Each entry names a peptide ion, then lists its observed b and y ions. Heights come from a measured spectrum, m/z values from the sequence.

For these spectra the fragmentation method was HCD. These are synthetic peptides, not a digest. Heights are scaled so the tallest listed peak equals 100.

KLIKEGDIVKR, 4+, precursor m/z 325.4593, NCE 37
175.119, 100 = y1
201.645, 3 = y3 2+
242.186, 11 = b2
258.187, 11 = y4 2+
303.214, 85 = y2
315.700, 3 = y5 2+
344.211, 8 = y6 2+
355.270, 8 = b3
392.732, 3 = b7 2+
402.282, 83 = y3
408.732, 3 = y7 2+
472.780, 6 = y8 2+
515.366, 35 = y4
630.393, 8 = y5
687.415, 32 = y6
816.457, 35 = y7

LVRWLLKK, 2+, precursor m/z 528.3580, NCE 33
147.113, 74 = y1
213.160, 4 = b2
275.208, 30 = y2
369.261, 17 = b3
388.292, 7 = y3
455.305, 2 = b7 2+
555.340, 11 = b4
668.424, 50 = b5
687.455, 2 = y5
781.508, 100 = b6
843.556, 4 = y6
909.603, 96 = b7

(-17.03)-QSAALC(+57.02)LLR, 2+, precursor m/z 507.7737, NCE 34
175.119, 23 = y1
199.071, 2 = b2
270.108, 20 = b3
281.163, 2 = y4 2+
288.203, 16 = y2
337.705, 7 = y5 2+
341.146, 40 = b4
401.287, 25 = y3
454.230, 9 = b5
561.318, 100 = y4
614.260, 2 = b6
674.402, 57 = y5
745.439, 15 = y6
816.476, 3 = y7

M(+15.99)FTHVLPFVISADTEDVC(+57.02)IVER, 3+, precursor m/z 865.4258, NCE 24
175.119, 14 = y1
304.162, 25 = y2
403.230, 72 = y3
421.715, 19 = b7 2+
495.249, 22 = b8 2+
516.314, 26 = y4
544.784, 76 = b9 2+
601.326, 17 = b10 2+
632.286, 16 = b5
644.842, 18 = b11 2+
676.345, 60 = y5
745.370, 58 = b6
775.413, 29 = y6
788.397, 23 = b14 2+
890.440, 47 = y7
959.966, 14 = b17 2+
989.491, 47 = b8
1019.483, 37 = y8
1088.560, 100 = b9
1096.524, 17 = b19 2+
1120.530, 45 = y9
1201.644, 26 = b10
1235.557, 40 = y10
1306.594, 46 = y11
1393.626, 49 = y12

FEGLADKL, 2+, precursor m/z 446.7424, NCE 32
132.102, 8 = y1
260.197, 51 = y2
277.118, 61 = b2
334.140, 32 = b3
375.224, 33 = y3
446.261, 68 = y4
559.345, 8 = y5
616.366, 100 = y6
745.409, 35 = y7

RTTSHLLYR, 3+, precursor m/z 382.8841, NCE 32
175.119, 46 = y1
258.156, 3 = b2
292.151, 23 = b5 2+
338.182, 33 = y2
348.693, 5 = b6 2+
351.208, 8 = y5 2+
359.204, 10 = b3
445.248, 5 = y7 2+
446.236, 88 = b4
451.266, 100 = y3
564.350, 89 = y4
583.295, 48 = b5
696.379, 2 = b6
701.409, 5 = y5
788.441, 2 = y6

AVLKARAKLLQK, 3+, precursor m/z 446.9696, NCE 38
147.113, 84 = y1
171.113, 96 = b2
275.171, 30 = y2
320.219, 4 = b6 2+
388.255, 26 = y3
412.292, 4 = b4
464.309, 41 = y8 2+
476.327, 8 = b9 2+
501.340, 14 = y4
528.356, 67 = y9 2+
584.898, 100 = y10 2+
634.432, 9 = y11 2+
700.472, 5 = y6
710.467, 5 = b7
838.562, 11 = b8
856.573, 9 = y7
927.610, 35 = y8
951.646, 5 = b9
1055.705, 7 = y9

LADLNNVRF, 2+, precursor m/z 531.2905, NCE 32
166.086, 2 = y1
185.128, 24 = b2
300.155, 32 = b3
322.187, 8 = y2
421.256, 7 = y3
535.299, 14 = y4
649.342, 50 = y5
762.426, 33 = y6
877.453, 100 = y7
896.495, 3 = b8
948.490, 54 = y8

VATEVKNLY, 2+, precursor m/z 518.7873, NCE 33
171.113, 74 = b2
182.081, 100 = y1
272.160, 17 = b3
295.165, 11 = y2
401.203, 19 = b4
409.208, 6 = y3
428.250, 26 = b8 2+
500.271, 13 = b5
537.303, 43 = y4
628.366, 6 = b6
636.372, 49 = y5
742.409, 21 = b7
765.414, 23 = y6
855.493, 6 = b8
866.462, 34 = y7
937.499, 15 = y8

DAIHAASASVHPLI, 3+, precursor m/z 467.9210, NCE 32
132.102, 75 = y1
187.071, 37 = b2
245.186, 16 = y2
254.629, 7 = b5 2+
290.148, 7 = b6 2+
333.664, 5 = b7 2+
342.239, 100 = y3
368.721, 4 = y7 2+
437.214, 61 = b4
462.233, 8 = b10 2+
479.298, 37 = y4
508.251, 84 = b5
530.762, 74 = b11 2+
551.804, 27 = y11 2+
578.366, 18 = y5
579.289, 94 = b6
608.346, 17 = y12 2+
635.831, 21 = b13 2+
665.398, 94 = y6
736.435, 31 = y7
737.358, 12 = b8
823.467, 15 = y8
824.390, 11 = b9
894.504, 7 = y9
923.458, 11 = b10
965.541, 18 = y10

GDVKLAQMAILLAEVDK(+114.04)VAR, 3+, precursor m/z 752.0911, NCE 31
175.119, 11 = y1
246.156, 11 = y2
272.124, 3 = b3
345.224, 9 = y3
356.703, 2 = b7 2+
400.219, 3 = b4
401.233, 4 = y6 2+
422.223, 16 = b8 2+
457.742, 40 = b9 2+
465.754, 4 = y7 2+
501.272, 11 = y8 2+
513.303, 6 = b5
514.284, 43 = b10 2+
557.814, 12 = y9 2+
570.826, 27 = b11 2+
584.340, 6 = b6
587.362, 14 = y4
614.356, 7 = y10 2+
627.368, 11 = b12 2+
662.886, 6 = b13 2+
670.898, 2 = y11 2+
702.389, 38 = y5
712.399, 17 = b7
727.408, 1 = b14 2+
801.458, 37 = y6
843.439, 15 = b8
871.485, 3 = y15 2+
914.476, 53 = b9
930.500, 65 = y7
955.524, 2 = b17 2+
992.075, 2 = y17 2+
1001.537, 100 = y8
1027.560, 54 = b10
1114.621, 47 = y9
1140.645, 26 = b11
1227.706, 17 = y10
1253.729, 3 = b12
1324.766, 2 = b13
1340.790, 3 = y11
1453.808, 1 = b14

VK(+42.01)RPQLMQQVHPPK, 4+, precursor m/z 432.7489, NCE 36
147.113, 19 = y1
175.117, 2 = b4 3+
213.645, 2 = b3 2+
239.642, 2 = y4 2+
244.166, 54 = y2
270.181, 5 = b2
299.178, 2 = b7 3+
326.200, 7 = b5 2+
341.218, 100 = y3
382.742, 15 = b6 2+
426.282, 9 = b3
448.263, 6 = b7 2+
478.277, 10 = y4
512.292, 10 = b8 2+
576.321, 6 = b9 2+
577.346, 2 = y5
651.394, 12 = b5
705.404, 5 = y6
764.478, 11 = b6
833.463, 5 = y7
895.518, 14 = b7
964.503, 2 = y8
1023.577, 7 = b8
1151.635, 7 = b9

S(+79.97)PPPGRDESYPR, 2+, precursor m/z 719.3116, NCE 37
175.119, 7 = y1
272.172, 5 = y2
522.267, 7 = y4
538.760, 8 = y9 2+
587.286, 17 = y10 2+
635.812, 100 = y11 2+
651.310, 8 = y5
1076.512, 5 = y9